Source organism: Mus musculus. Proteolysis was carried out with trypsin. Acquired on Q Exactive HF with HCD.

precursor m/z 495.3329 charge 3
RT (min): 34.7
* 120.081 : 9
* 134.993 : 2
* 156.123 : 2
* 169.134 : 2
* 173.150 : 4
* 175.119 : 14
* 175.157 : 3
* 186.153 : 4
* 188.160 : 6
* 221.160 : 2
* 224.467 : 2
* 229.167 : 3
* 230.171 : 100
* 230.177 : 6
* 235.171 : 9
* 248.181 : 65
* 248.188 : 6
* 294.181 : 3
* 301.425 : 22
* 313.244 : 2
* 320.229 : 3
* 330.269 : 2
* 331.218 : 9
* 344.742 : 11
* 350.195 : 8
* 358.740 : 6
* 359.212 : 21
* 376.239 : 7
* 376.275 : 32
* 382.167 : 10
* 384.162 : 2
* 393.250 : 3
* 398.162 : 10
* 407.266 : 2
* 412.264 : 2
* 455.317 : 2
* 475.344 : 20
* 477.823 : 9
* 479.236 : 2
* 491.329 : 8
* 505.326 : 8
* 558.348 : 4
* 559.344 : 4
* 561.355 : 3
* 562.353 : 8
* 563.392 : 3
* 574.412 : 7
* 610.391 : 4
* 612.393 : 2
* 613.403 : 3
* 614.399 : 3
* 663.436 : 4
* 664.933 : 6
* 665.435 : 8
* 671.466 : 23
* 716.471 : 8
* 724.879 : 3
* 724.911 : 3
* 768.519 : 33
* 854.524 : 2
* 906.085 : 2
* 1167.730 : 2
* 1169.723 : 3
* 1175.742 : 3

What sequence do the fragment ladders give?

With m/z 495.3329 and charge 3+, the precursor has a neutral mass of 1482.977 Da.

y ladder from the C-terminus, baseline water + proton = 19.018:
y1 376.275: +357.257 = K(+229.16)
y2 475.344: +99.069 = V
y3 574.412: +99.068 = V
y4 671.466: +97.054 = P
y5 768.519: +97.053 = P
Delta (MH+ - last y): 715.47 = maybe E + K(+229.16), after taking off the terminal +229.16; order not shown

b-ion series, N-terminus onward, starting at 1.007 (a proton):
b1 359.212: +358.205 = E with the terminal +229.16
b2 716.471: +357.259 = K(+229.16)

The peptide matched here is [+229.1629]-EK[+229.1629]PPVVK[+229.1629]; its mass is calculated as 1482.974 Da.

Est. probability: 0.99
Fragment annotation: 230.171 whole tag | 294.181 PPV internal | 331.218 a1+ | 358.740 b2++ | 359.212 b1+ | 376.275 y1+ | 393.250 PPVV internal | 407.266 b3++ | 475.344 y2+ | 505.326 b5++ | 563.392 y6++ | 574.412 y3+ | 671.466 y4+ | 716.471 b2+ | 768.519 y5+